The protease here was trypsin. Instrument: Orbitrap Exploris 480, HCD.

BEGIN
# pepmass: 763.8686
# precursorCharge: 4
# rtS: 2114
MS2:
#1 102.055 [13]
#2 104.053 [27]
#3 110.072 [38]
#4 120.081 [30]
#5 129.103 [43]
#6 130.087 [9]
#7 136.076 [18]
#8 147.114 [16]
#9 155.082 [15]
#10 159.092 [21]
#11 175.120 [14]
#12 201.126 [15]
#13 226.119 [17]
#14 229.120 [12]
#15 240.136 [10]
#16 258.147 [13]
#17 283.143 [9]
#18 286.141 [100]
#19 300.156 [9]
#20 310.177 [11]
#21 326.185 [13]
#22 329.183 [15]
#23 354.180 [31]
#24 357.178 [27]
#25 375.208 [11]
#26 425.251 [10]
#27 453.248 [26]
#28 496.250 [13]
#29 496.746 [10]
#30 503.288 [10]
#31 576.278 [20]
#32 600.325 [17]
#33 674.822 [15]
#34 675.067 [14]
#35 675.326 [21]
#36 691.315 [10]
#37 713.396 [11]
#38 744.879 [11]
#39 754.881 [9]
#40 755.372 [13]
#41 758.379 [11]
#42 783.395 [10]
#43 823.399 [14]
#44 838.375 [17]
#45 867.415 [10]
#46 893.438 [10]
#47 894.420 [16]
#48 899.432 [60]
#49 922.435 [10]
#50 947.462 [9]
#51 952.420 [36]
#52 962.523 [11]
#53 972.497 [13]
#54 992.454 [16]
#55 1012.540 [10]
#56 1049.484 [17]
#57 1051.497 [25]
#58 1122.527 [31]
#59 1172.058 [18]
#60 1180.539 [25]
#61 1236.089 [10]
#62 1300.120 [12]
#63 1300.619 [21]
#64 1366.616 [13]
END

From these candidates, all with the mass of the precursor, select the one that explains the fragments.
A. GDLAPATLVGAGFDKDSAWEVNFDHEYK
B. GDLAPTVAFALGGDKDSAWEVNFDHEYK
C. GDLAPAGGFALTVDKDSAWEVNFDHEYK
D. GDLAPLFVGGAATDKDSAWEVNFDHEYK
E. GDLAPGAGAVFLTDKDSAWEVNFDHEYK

Option E. Looking at matched b and y ions, we get 13 for A, 13 for B, 14 for C, 14 for D and 17 for E.

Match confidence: 0.99
Ion assignments: 286.141 b3; 899.432 y24+++; 129.103 y1-H2O; 110.072 imm H; 952.420 y7; 1122.527 y18++; 354.180 int PGAGA; 120.081 imm F; 357.178 b4; 453.248 int PGAGAV; 1180.539 y9; 1051.497 y8; 159.092 imm W; 1300.619 y23++ isotope; 576.278 y4; 136.076 imm Y; 1172.058 y19++; 838.375 y6; 226.119 int APG; 147.114 y1; 992.454 y16++; 155.082 int PG; 329.183 a4; 201.126 int DL-CO; 102.055 imm E; 258.147 a3; 1366.616 y10; 229.120 int DL; 1300.120 y23++; 310.177 y2; 375.208 int GAVF; 691.315 y5; 1236.089 y21++; 283.143 int PGAG; 300.156 int DLA; 130.087 y1-NH3